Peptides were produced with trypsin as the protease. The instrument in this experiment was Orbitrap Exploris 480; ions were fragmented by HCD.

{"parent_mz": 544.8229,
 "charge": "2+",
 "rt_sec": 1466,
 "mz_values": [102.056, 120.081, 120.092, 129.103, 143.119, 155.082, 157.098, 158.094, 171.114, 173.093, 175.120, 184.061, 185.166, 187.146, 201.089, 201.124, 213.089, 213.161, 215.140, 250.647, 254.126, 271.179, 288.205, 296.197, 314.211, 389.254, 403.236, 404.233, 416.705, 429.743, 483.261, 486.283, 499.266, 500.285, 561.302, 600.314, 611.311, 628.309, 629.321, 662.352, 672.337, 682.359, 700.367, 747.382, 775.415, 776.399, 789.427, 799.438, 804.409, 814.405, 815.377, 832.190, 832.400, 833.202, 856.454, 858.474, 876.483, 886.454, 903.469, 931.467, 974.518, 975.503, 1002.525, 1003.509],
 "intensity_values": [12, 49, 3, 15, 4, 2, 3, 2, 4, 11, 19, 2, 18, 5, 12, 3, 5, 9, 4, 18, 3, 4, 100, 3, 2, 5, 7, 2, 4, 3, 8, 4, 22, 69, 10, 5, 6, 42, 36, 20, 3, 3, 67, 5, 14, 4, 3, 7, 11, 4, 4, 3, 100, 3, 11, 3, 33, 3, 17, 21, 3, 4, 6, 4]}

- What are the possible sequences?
  VLTLTGDTLR
Probability correct: 0.99

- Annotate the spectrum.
  - y1, 175.120
- y2, 288.205
- y3, 389.254
- y5, 561.302
- y6, 662.352
- y8, 876.483
- b2, 213.161
- b3, 314.211
- y1-NH3, 158.094
- y2-NH3, 271.179
- y8-H2O, 858.474
- y8-H2O++, 429.743
- y9-H2O++, 486.283
- b3-H2O, 296.197
- a2, 185.166
Apparently also in the isolation window: NRIDEFGVAEPDIR (3+), giving b4 499.266, y4 500.285, b5 628.309, y6 700.367, y7 799.438, b7 832.400, y8 856.454, b8 931.467